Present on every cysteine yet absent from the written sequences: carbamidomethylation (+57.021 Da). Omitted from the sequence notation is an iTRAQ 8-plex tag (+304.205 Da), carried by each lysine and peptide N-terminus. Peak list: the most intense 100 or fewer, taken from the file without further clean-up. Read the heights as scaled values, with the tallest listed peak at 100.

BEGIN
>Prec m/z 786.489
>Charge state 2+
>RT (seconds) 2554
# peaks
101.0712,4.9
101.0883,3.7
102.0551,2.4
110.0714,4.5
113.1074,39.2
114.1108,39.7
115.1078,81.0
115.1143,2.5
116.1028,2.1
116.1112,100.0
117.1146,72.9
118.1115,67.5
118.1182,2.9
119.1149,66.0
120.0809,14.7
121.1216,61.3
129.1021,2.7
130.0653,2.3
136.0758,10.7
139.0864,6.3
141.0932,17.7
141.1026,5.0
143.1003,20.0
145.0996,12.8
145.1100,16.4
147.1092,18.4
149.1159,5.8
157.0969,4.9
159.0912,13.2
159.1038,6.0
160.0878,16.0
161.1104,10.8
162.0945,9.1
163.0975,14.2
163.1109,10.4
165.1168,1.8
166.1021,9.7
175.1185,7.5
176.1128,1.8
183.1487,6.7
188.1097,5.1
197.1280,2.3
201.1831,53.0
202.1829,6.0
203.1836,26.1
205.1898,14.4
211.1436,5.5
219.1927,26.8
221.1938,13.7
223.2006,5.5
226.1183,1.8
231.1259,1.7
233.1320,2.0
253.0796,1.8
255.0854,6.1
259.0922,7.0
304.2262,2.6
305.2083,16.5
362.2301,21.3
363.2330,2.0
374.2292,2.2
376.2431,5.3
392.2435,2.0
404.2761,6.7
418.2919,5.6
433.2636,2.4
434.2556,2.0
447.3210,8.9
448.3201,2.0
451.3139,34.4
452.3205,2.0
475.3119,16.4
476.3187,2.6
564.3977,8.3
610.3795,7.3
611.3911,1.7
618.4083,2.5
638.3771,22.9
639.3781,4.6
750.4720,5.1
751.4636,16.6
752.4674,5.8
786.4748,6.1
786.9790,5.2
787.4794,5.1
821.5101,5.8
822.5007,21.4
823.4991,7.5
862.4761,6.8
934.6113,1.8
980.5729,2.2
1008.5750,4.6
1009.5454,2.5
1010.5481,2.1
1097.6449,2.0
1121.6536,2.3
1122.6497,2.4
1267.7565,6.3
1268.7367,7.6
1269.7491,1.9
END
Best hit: GLYLAWLK
Confidence in the match: almost certain, 99%
Also possible: -
Mods: only the fixed ones
Elemental formula: C63[13C]14H122N16[15N]2O16
Bonds covered: 7 of 7
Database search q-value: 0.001
Source protein: Uncharacterized protein (MAE_54140, B0JGH0)
Species: Microcystis aeruginosa
Peaks accounted for:
| m/z | ion |
|---|---|
| 451.3139 | y1 |
| 564.3977 | y2 |
| 750.4720 | y3 |
| 821.5101 | y4 |
| 1097.6449 | y6 |
| 362.2301 | b1 |
| 475.3119 | b2 |
| 638.3771 | b3 |
| 751.4636 | b4 |
| 822.5007 | b5 |
| 1008.5750 | b6 |
| 1121.6536 | b7 |
| 447.3210 | a2 |
| 610.3795 | a3 |
| 980.5729 | a6 |
| 136.0758 | immonium Y |
| 159.0912 | immonium W |
| 305.2083 | whole tag |
| 113.1074 | reporter |
| 114.1108 | reporter |
| 115.1078 | reporter |
| 115.1143 | reporter |
| 116.1028 | reporter |
| 116.1112 | reporter |
| 117.1146 | reporter |
| 118.1115 | reporter |
| 118.1182 | reporter |
| 119.1149 | reporter |
| 121.1216 | reporter |
| 363.2330 | b1 13C |
| 448.3201 | a2 13C |
| 452.3205 | y1 13C |
| 476.3187 | b2 13C |
| 639.3781 | b3 13C |
| 752.4674 | b4 13C |
| 823.4991 | b5 13C |
| 1122.6497 | b7 13C |

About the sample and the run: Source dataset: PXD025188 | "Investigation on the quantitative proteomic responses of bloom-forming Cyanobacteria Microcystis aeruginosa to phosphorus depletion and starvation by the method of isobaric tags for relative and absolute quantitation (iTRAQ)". Source species: Microcystis aeruginosa. Recorded for this sample: strain: FACHB-905; material: cells; medium: BG-11 with varied phosphorus; time: 7 days; mixed conditions: phosphorus 5.4 mg/L (2 replicates), 0.054 mg/L (3 replicates), 0 mg/L (3 replicates); fraction: SCX fraction 7. Digested with trypsin. Instrument and fragmentation method: Q Exactive HF, HCD.